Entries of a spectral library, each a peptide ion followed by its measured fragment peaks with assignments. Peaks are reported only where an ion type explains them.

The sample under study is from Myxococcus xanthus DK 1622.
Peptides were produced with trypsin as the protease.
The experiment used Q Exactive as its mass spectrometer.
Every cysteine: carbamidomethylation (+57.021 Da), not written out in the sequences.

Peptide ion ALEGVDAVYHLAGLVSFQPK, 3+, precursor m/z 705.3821
147.11 13 y1
157.13 100 a2
171.11 5 AV internal
185.13 51 b2
187.07 9 EG internal
215.14 8 LE-CO internal
226.15 9 y2-H2O
235.11 5 SF internal
243.13 7 LE internal
244.17 48 y2
251.15 4 HL internal
272.12 5 GVD internal
286.14 9 EGV internal
300.16 5 LEG internal
301.13 6 YH internal
314.17 5 b3
343.16 6 GVDA internal
354.21 6 y3-H2O
355.20 7 y3-NH3
371.19 4 b4
414.21 5 YHL internal
598.85 8 y11(2+)
606.33 16 y5
680.37 5 y12(2+)
765.43 8 y14(2+)
822.94 9 y15(2+)
823.44 10 y15(2+) 13C
875.50 13 y8
900.98 12 y17(2+)
901.49 14 y17(2+) 13C
946.54 22 y9
957.00 6 y18-NH3(2+)
965.51 16 y18(2+)
1059.62 19 y10
1196.68 13 y11
1359.75 13 y12
Chance of being right: 99%

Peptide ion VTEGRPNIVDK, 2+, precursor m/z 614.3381
86.10 21 immonium L/I
101.11 6 immonium K
102.06 6 immonium E
129.10 44 y1-H2O
130.09 45 y1-NH3
147.11 82 y1
173.13 40 a2
183.11 13 b2-H2O
201.12 32 b2
203.10 5 TE-CO internal
212.10 4 PN internal
213.09 4 TE-H2O internal
231.10 5 TE internal
244.13 14 y2-H2O
245.11 10 y2-NH3
262.14 100 y2
312.16 5 b3-H2O
361.21 24 y3
377.70 7 b7(2+)
434.24 10 b8(2+)
449.76 15 y8(2+)
514.28 8 y9(2+)
543.29 14 b5
556.29 2 y10-NH3(2+)
564.80 30 y10(2+)
605.82 6 p-NH3(2+)
685.39 11 y6
754.38 18 b7
839.47 23 a8
867.47 48 b8
898.51 11 y8
938.54 28 a9
966.53 46 b9
1027.55 26 y9
1081.57 46 b10
1128.60 17 y10
Chance of being right: 99%

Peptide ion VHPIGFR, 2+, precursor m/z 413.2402
70.07 18 immonium P
72.08 9 immonium V
86.10 18 immonium L/I
110.07 43 immonium H
112.09 1 immonium R-NH3
120.08 13 immonium F
158.09 4 y1-NH3
175.12 17 y1
183.15 8 PI-CO internal
205.10 2 GF internal
209.14 24 a2
211.14 3 PI internal
237.13 68 b2
268.17 3 PIG internal
295.18 5 y5(2+)
362.18 4 y3-NH3
363.70 7 y6(2+)
379.21 3 y3
492.29 4 y4
572.32 7 y5-NH3
589.35 100 y5
Chance of being right: 99%

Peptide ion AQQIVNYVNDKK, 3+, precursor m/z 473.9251
101.07 29 immonium Q
129.10 75 y1-H2O
130.09 16 y1-NH3
136.08 100 immonium Y
147.11 29 y1
172.11 9 a2
183.08 58 b2-NH3
185.16 26 IV-CO internal
187.11 9 y3-NH3(2+)
200.10 67 b2
213.16 13 IV internal
214.12 17 VN internal
214.15 49 QI-CO internal
242.15 20 QI internal
244.13 9 y4-NH3(2+)
250.12 12 NY-CO internal
257.20 7 y2-H2O
275.21 52 y2
278.11 10 NY internal
311.13 9 b3-NH3
328.16 34 b3
358.17 8 NDK internal
377.18 12 VNY internal
390.24 12 y3
440.73 9 y7(2+)
441.25 15 b4
487.25 11 y4-NH3
490.26 10 y8(2+)
504.28 39 y4
540.31 6 b5
601.83 17 y10-H2O(2+)
602.33 18 y10-NH3(2+)
603.35 30 y5
766.41 24 y6
863.42 12 y7-NH3
880.45 37 y7
962.49 6 y8-NH3
979.52 26 y8
Chance of being right: 99%